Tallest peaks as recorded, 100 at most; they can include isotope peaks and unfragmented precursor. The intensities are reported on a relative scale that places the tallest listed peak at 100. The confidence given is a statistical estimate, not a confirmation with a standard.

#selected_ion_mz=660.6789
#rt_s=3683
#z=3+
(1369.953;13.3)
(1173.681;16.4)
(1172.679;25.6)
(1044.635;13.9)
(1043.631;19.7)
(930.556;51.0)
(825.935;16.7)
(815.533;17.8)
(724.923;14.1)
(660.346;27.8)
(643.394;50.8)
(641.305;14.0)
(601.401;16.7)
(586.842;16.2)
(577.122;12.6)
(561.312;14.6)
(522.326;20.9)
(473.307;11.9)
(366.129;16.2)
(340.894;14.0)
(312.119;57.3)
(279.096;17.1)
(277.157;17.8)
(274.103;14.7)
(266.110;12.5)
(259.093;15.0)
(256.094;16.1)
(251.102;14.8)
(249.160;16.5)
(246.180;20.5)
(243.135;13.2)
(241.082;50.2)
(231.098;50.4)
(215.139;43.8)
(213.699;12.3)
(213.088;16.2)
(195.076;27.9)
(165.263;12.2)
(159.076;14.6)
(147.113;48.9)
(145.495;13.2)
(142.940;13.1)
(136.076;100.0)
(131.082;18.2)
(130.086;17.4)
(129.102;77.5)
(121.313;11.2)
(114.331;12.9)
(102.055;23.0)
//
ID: EEASDYLELDTIKNLVK 99%
Molecular formula: C87H142N20O32
Calculated monoisotopic mass: 1979.0099 Da
Precursor mass error: +2.5 ppm
Share of listed intensity explained: 78%
Marked peaks: 102.055 a1, 129.102 y1-H2O, 130.086 y1-NH3, 131.082 internal AS-CO, 136.076 immonium Y, 147.113 y1, 159.076 internal AS, 215.139 internal TI, 231.098 a2, 241.082 b2-H2O, 243.135 internal LE, 246.180 y2, 251.102 internal DY-CO, 256.094 internal ASD-H2O, 259.093 b2, 274.103 internal ASD, 279.096 internal DY, 312.119 b3-H2O, 366.129 internal SDY, 473.307 y4, 522.326 y9^2, 586.842 y10^2, 601.401 y5, 643.394 y11^2, 724.923 y12^2, 815.533 y7, 825.935 y14^2, 930.556 y8, 1043.631 y9, 1044.635 y9 iso1, 1172.679 y10, 1173.681 y10 iso1

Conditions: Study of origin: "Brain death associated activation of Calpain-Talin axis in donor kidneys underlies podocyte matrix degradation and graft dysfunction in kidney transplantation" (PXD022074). Derived from Homo sapiens. Sample details: run type: fraction series; material: kidney cortex biopsy, pooled; fraction: gel slice 08. The sample was digested using trypsin. Recorded on Q Exactive HF.